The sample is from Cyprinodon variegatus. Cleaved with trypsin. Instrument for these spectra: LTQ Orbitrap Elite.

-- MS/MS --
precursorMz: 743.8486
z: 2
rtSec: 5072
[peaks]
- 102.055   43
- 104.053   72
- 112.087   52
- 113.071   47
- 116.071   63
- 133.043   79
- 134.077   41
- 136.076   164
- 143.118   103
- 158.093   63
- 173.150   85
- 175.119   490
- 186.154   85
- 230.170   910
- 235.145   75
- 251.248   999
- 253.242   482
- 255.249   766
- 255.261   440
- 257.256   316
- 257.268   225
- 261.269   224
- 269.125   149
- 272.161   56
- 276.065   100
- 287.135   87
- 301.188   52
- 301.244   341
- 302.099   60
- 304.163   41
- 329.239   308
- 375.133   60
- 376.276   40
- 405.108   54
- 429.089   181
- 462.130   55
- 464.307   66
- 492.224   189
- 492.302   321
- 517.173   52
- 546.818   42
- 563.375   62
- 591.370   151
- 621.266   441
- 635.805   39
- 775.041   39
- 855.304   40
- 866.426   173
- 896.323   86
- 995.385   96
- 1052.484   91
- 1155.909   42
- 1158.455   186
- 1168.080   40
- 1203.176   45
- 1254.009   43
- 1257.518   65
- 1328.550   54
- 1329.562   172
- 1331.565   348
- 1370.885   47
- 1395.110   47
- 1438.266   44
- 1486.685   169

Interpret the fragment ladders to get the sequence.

Precursor record: m/z 743.8486 | charge 2+ | neutral mass 1485.683 Da.

The y ions, taken from the C-terminus, build up from water plus a proton (19.018):
y1 175.119: +156.101 = R
y2 304.163: +129.044 = E
y4 492.224: +188.061 = a gap, perhaps G + M, or S + T
y5 621.266: +129.042 = E
y7 896.323: +275.057 = a gap, perhaps C(+57.02) + D
y8 995.385: +99.062 = V
y9 1158.455: +163.070 = Y
What remains between the final y ion and the whole peptide (MH+)? 328.23 = V with the terminal +229.16

Reading the b ions from the N-terminus, with a proton (1.007) as the start:
b1 329.239: +328.232 = V with the terminal +229.16
b2 492.302: +163.063 = Y
b3 591.370: +99.068 = V
b5 866.426: +275.056 = a gap, perhaps C(+57.02) + D
b7 1052.484: +186.058 = a gap, perhaps A + D, or E + G
Whole peptide (MH+, less water) minus the last b ion: 416.20 = a stretch of undetermined residues

Joining the ladders at b 1052.484 and y 492.224: 57.01 = G
Joining the ladders at b 1052.484 and y 304.163: 131.05 = M

Sequence with mass gaps: (+229.16)-VYV[275.056 Da]EGMER.

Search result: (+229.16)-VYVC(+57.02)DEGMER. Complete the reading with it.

C(+57.02)D weighs 275.058, for the gap of 275.056.
Whole peptide: calculated 1485.679 Da, measured 1485.683.

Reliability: secure
Assignments:
- imm. E, 102.06
- imm. M, 104.05
- imm. R-17, 112.09
- imm. C(cam), 133.04
- imm. Y, 136.08
- y1-17, 158.09
- y1, 175.12
- intact tag, 230.17
- y2-17, 287.14
- a1, 301.24
- int(DEG), 302.10
- y2, 304.16
- b1, 329.24
- int(VC(+57.02)D), 375.13
- int(C(+57.02)DE), 405.11
- int(C(+57.02)DEG), 462.13
- a2, 464.31
- y4, 492.22
- b2, 492.30
- a3, 563.38
- b3, 591.37
- y5, 621.27
- b5, 866.43
- y7, 896.32
- y8, 995.39
- b7, 1052.48
- y9, 1158.46
- precursor, 1486.69